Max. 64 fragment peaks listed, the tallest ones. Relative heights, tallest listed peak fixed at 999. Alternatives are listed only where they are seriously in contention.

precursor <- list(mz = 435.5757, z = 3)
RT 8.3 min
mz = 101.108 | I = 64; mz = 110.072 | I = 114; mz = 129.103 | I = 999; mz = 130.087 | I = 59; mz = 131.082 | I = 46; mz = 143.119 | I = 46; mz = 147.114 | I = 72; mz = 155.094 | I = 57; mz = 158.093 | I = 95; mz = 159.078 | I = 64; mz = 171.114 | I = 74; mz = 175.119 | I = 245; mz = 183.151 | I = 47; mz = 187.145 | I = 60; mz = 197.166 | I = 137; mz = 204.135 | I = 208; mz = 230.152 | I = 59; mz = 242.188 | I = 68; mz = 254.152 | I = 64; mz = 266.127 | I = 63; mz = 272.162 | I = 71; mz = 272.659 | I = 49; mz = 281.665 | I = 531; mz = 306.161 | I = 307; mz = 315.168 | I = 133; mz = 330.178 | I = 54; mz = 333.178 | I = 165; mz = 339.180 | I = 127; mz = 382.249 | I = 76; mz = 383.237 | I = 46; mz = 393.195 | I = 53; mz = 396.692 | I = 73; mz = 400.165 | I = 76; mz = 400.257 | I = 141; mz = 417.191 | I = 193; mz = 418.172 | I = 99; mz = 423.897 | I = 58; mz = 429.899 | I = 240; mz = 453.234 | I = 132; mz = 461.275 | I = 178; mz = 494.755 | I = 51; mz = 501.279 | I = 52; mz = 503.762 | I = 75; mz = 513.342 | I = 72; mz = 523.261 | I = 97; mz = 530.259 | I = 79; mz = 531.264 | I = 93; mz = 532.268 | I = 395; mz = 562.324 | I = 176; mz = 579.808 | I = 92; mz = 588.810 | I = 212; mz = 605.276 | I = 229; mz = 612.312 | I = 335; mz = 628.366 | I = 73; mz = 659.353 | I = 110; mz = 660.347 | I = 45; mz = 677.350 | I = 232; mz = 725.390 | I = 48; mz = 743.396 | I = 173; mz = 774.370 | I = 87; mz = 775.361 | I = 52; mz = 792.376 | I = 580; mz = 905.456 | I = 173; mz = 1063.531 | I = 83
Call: KLGTIDDTKEGK [confident]
Modifications: none; Formula: C55H97N15O21; Mass error: +5.3 ppm; Bond coverage: 11 of 11; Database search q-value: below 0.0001; Protein: Conserved hypothetical archaeal protein (MMP0059, Q6M158); Residues: 93-104; Organism: Methanococcus maripaludis; Precursor neutral mass: 1303.705 Da; Residues whose order the peaks leave open: none
Peak annotations:
147.114,y1
204.135,y2
333.178,y3
461.275,y4
562.324,y5
281.665,y5++
677.350,y6
339.180,y6++
792.376,y7
396.692,y7++
905.456,y8
453.234,y8++
503.762,y9++
1063.531,y10
532.268,y10++
588.810,y11++
242.188,b2
400.257,b4
513.342,b5
628.366,b6
743.396,b7
579.808,b11++
129.103,y1-H2O
130.087,y1-NH3
315.168,y3-H2O
272.659,y5-H2O++
774.370,y7-H2O
494.755,y9-H2O++
523.261,y10-H2O++
382.249,b4-H2O
725.390,b7-H2O
101.108,a1
429.899,precursor-NH3+++
131.082,internal-GT-CO
143.119,internal-LG-CO
159.078,internal-GT
171.114,internal-LG
230.152,internal-TK
254.152,internal-LGT-H2O
272.162,internal-LGT

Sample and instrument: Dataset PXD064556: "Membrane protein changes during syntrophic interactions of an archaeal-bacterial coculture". The study covers Nitratidesulfovibrio vulgaris str. Hildenborough and Methanococcus maripaludis S2. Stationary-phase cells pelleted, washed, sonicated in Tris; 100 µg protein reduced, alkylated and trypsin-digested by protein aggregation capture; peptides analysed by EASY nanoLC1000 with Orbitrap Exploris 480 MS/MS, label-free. Conditions of this sample: material: whole cells; medium: CCMA medium, anaerobic, 37 °C; time: stationary phase. Enzyme: trypsin. Peptides were fragmented with HCD and the spectra were recorded on Orbitrap Exploris 480.